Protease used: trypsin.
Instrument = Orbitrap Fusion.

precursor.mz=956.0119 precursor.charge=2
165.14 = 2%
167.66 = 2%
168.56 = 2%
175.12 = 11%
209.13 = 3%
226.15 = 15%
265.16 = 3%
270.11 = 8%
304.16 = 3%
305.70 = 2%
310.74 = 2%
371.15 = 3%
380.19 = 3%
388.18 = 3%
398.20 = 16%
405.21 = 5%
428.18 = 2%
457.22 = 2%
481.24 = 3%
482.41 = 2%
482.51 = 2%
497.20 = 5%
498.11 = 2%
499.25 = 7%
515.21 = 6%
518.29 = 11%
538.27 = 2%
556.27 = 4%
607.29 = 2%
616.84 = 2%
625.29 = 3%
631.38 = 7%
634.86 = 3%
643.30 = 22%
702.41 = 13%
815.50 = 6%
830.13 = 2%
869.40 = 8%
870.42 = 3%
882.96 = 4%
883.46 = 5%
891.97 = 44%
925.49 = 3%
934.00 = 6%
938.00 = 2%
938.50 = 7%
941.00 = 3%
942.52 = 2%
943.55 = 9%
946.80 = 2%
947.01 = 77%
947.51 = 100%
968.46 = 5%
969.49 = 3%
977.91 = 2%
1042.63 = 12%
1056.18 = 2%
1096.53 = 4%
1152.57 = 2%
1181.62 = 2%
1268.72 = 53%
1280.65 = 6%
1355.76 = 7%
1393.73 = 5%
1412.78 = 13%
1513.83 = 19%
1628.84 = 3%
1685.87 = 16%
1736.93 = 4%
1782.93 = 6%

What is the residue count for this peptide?
It contains 18 residues.

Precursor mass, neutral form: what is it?
1910.009 Da, found by subtracting 1.00728 from the m/z and multiplying the difference by 2.

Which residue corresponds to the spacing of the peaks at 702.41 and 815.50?
Subtraction gives 113.09, which matches the residue mass of leucine or isoleucine (L/I) (113.08).

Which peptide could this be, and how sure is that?
KPGDTGSPEVQIAILTER
Probability: 0.99

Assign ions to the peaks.
* 175.12 = y1
* 304.16 = y2
* 405.21 = y3
* 518.29 = y4
* 631.38 = y5
* 702.41 = y6
* 815.50 = y7
* 943.55 = y8
* 1042.63 = y9
* 1268.72 = y11
* 634.86 = y11++
* 1355.76 = y12
* 1412.78 = y13
* 1513.83 = y14
* 1628.84 = y15
* 1685.87 = y16
* 1782.93 = y17
* 891.97 = y17++
* 226.15 = b2
* 398.20 = b4
* 499.25 = b5
* 556.27 = b6
* 643.30 = b7
* 869.40 = b9
* 968.46 = b10
* 1096.53 = b11
* 1280.65 = b13
* 1393.73 = b14
* 388.18 = y3-NH3
* 882.96 = y17-H2O++
* 883.46 = y17-NH3++
* 209.13 = b2-NH3
* 265.16 = b3-H2O
* 380.19 = b4-H2O
* 481.24 = b5-H2O
* 538.27 = b6-H2O
* 625.29 = b7-H2O
* 947.01 = precursor-H2O++
* 947.51 = precursor-NH3++
* 270.11 = internal-PGD
* 371.15 = internal-PGDT
* 515.21 = internal-PGDTGS

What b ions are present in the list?
b2, b4, b5, b6, b7, b9, b10, b11, b13 and b14.